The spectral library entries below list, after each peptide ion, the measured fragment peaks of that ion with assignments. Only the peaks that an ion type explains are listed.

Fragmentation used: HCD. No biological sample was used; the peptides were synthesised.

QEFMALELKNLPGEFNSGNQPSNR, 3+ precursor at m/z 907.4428
[120.081,100] (F immonium)
[155.082,23] (int(PG))
[157.134,15] (int(AL-CO))
[167.081,17] (int(PS-H2O))
[175.119,43] (y1)
[185.091,10] (int(PS))
[185.129,21] (int(AL))
[203.084,8] (int(MA))
[215.138,10] (int(LE-CO))
[226.118,17] (int(QP))
[230.113,43] (a2)
[240.098,39] (b2-H2O)
[241.081,21] (b2-NH3)
[242.186,17] (int(LK))
[243.132,18] (int(LE))
[249.122,8] (int(EF-CO))
[251.120,12] (int(FM-CO))
[258.108,42] (b2)
[259.106,9] (int(EF-H2O))
[272.134,11] (y2-NH3)
[277.118,10] (int(EF))
[279.117,14] (int(FM))
[284.124,43] (int(PGE))
[289.160,10] (y2)
[314.172,22] (int(ALE))
[316.167,14] (int(MAL))
[350.151,17] (int(FMA))
[356.228,19] (int(LKN))
[359.169,9] (y3-NH3)
[376.190,9] (y3)
[387.165,30] (b3-H2O)
[388.150,63] (b3-NH3)
[405.176,34] (b3)
[427.255,8] (int(ALEL))
[431.190,13] (int(PGEF))
[445.210,11] (int(MALE))
[456.219,36] (y4-NH3)
[473.246,93] (y4)
[518.206,16] (b4-H2O)
[519.190,36] (b4-NH3)
[545.233,11] (int(PGEFN))
[584.276,9] (y5-NH3)
[589.241,22] (b5-H2O)
[590.231,43] (b5-NH3)
[601.304,14] (y5)
[703.319,16] (b6-NH3)
[715.351,14] (y6)
[772.369,36] (y7)
[831.371,24] (b7-H2O)
[859.401,40] (y8)
[973.441,34] (y9)
[1103.490,9] (y10-NH3)
[1120.514,30] (y10)
[1289.559,9] (y12-NH3)
[1306.586,19] (y12)
[1386.602,22] (y13-NH3)
[1403.631,89] (y13)
[1516.703,10] (y14)
[1630.753,9] (y15)
Match confidence: secure, 99%

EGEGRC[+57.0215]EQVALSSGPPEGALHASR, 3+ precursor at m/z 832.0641
[110.071,4] (H immonium)
[175.118,6] (y1)
[195.112,5] (int(PP))
[235.626,6] (y4^2)
[262.151,6] (y2)
[333.186,11] (y3)
[464.686,7] (b8-H2O^2)
[465.177,5] (b8-NH3^2)
[469.244,17] (y9^2)
[473.689,16] (b8^2)
[514.216,8] (b9-H2O^2)
[517.773,100] (y10^2)
[523.221,26] (b9^2)
[546.281,23] (y11^2)
[549.735,5] (b10-H2O^2)
[558.742,28] (b10^2)
[583.335,5] (y5)
[589.803,8] (y12^2)
[590.301,8] (y12^2 isotope)
[615.285,9] (b11^2)
[615.788,12] (b11^2 isotope)
[633.313,10] (y13^2)
[649.790,6] (b12-H2O^2)
[654.374,6] (y6)
[681.342,5] (y14-NH3^2)
[711.381,25] (y7)
[721.830,10] (b14-H2O^2)
[725.376,6] (y15^2)
[818.315,6] (b7)
[823.401,10] (y8-NH3)
[826.056,8] (parent-H2O^3)
[826.387,14] (parent-NH3^3)
[840.427,10] (y8)
[937.486,54] (y9)
[946.372,12] (b8)
[1034.540,57] (y10)
[1045.435,15] (b9)
[1081.537,6] (y21-NH3^2)
[1091.542,27] (y11)
[1116.480,25] (b10)
[1178.584,24] (y12)
[1229.571,18] (b11)
[1265.628,34] (y13)
[1288.599,5] (a12)
[1316.580,7] (b12)
[1378.715,10] (y14)
[1403.633,9] (b13)
[1460.653,34] (b14)
Match confidence: secure, 99%

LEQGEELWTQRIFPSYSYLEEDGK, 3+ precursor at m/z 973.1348
[101.070,29] (Q immonium)
[102.055,15] (E immonium)
[120.080,29] (F immonium)
[129.102,47] (y1-H2O)
[130.085,16] (y1-NH3)
[136.075,31] (Y immonium)
[147.112,16] (y1)
[157.097,11] (int(PS-CO))
[159.091,29] (W immonium)
[167.081,14] (int(PS-H2O))
[185.091,11] (int(PS))
[186.087,12] (int(QG))
[186.123,17] (y2-H2O)
[187.070,14] (int(GE))
[204.134,100] (y2)
[215.139,99] (a2)
[241.080,15] (int(EE-H2O))
[243.134,65] (b2)
[259.091,19] (int(EE))
[297.119,19] (int(EQG-H2O))
[298.102,23] (int(GEE-H2O))
[315.127,16] (int(EQG))
[316.113,15] (int(GEE))
[319.160,70] (y3)
[348.154,13] (int(PSY))
[371.189,16] (b3)
[372.179,16] (int(EEL))
[386.215,15] (int(TQR))
[429.200,19] (int(GEEL))
[430.193,19] (y4-H2O)
[435.187,13] (int(PSYS))
[448.202,47] (y4)
[539.245,12] (b5-H2O)
[540.228,13] (b5-NH3)
[559.238,15] (y5-H2O)
[572.293,17] (int(WTQR))
[577.245,39] (y5)
[690.329,42] (y6)
[853.401,31] (y7)
[940.418,24] (y8)
[966.969,23] (y16^2)
[967.476,35] (y16^2 isotope)
[1060.010,27] (y17^2)
[1181.059,15] (y19^2)
[1190.520,20] (y10)
[1269.564,17] (y11-H2O)
[1274.107,15] (y21^2)
[1287.580,52] (y11)
[1329.637,15] (y22-NH3^2)
[1434.645,17] (y12)
Match confidence: secure, 99%